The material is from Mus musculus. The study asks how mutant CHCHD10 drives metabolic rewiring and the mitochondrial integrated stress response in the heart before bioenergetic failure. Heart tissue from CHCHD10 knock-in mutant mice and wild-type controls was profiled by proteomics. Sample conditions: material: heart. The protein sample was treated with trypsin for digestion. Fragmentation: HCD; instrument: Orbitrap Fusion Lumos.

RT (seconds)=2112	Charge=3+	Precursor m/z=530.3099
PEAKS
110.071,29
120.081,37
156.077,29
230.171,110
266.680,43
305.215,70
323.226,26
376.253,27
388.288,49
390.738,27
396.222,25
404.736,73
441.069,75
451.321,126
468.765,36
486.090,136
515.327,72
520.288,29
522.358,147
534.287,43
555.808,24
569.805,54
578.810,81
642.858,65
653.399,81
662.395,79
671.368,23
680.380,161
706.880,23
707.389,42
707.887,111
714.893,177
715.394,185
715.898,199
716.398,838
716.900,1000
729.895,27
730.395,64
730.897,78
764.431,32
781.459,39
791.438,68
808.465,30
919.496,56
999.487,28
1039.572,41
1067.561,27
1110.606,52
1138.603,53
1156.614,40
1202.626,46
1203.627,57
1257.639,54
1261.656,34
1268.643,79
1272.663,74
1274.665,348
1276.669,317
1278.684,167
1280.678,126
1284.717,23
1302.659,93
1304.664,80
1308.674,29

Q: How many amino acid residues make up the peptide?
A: 8 residues.

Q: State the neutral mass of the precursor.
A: M = (m/z − 1.00728) × 3 = 1587.908 Da.

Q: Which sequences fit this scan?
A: [+304.2071]-ARFEQMAK[+304.2071] [99%]

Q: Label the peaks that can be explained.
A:
451.321,y1
522.358,y2
653.399,y3
781.459,y4
376.253,b1
266.680,b2 2+
808.465,b4
404.736,b4 2+
468.765,b5 2+
1067.561,b6
534.287,b6 2+
1138.603,b7
569.805,b7 2+
764.431,y4-NH3
520.288,y6-H2O 2+
515.327,b2-NH3
662.395,b3-NH3
791.438,b4-NH3
396.222,b4-NH3 2+
919.496,b5-NH3
1039.572,a6
1110.606,a7
120.081,immonium F
305.215,tag ion

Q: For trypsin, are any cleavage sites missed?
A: Count: 1. Location: after R2.

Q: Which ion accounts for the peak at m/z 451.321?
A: The ion y1 gives the peak at m/z 451.321; it corresponds to the last residue (K), charge 1+.

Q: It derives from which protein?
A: Nexilin (Nexn, Q7TPW1), residues 446 to 453.

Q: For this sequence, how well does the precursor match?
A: Calculated m/z: 530.3090; error: +1.7 ppm.